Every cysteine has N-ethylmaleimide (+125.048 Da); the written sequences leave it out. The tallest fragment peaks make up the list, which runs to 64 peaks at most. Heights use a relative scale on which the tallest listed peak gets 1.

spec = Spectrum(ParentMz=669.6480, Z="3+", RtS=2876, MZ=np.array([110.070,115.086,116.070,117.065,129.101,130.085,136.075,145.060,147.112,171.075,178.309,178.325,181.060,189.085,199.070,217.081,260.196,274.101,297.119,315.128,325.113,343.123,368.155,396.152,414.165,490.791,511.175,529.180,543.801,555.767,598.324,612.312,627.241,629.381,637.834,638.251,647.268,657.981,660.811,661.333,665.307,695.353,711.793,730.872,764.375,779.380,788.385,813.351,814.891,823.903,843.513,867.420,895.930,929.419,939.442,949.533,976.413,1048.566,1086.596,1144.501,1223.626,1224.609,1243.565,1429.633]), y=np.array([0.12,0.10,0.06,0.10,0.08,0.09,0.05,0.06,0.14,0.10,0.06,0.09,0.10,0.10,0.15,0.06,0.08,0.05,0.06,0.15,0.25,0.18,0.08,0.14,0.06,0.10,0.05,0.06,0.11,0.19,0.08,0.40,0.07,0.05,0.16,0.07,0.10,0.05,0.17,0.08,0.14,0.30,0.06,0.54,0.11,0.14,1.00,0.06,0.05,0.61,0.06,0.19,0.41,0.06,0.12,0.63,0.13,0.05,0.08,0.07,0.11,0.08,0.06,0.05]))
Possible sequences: {"ESGSADADSTHPSSTGFLLK": "99%"}
PTMs: none
Chemical formula: C84H131N23O34
Calculated mass: 2005.9229 Da
Share of listed intensity explained: 61%
Cleavages seen: 12 of 19
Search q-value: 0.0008
What each peak is: 110.07 Imm-H, 117.07 internal SG-CO, 129.10 y(1)-H2O, 130.09 y(1)-NH3, 145.06 internal SG, 147.11 y(1), 189.09 a(2), 199.07 b(2)-H2O, 217.08 b(2), 260.20 y(2), 274.10 b(3), 343.12 b(4)-H2O, 414.17 b(5)-H2O, 529.18 b(6)-H2O, 543.80 y(10)++, 637.83 y(12)++, 695.35 y(13)++, 730.87 y(14)++, 779.38 y(15)-H2O++, 788.39 y(15)++, 814.89 y(16)-H2O++, 823.90 y(16)++, 867.42 y(17)++, 895.93 y(18)++, 939.44 y(19)++, 949.53 y(9), 1086.60 y(10)
Another precursor seems to contribute: FHVQGEDYPAVVSSADGTK [z=3] - 665.31 y(7), 764.38 y(8), 813.35 b(7), 976.41 b(8), 1144.50 b(10), 1243.57 b(11)

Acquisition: Species listed for the study: Yarrowia lipolytica and Rhodotorula toruloides. The sample: strain: IFO0880; material: cells; method: label-free data-dependent acquisition, Orbitrap Fusion Lumos. The digest was prepared with trypsin. Precursor fragmentation: HCD.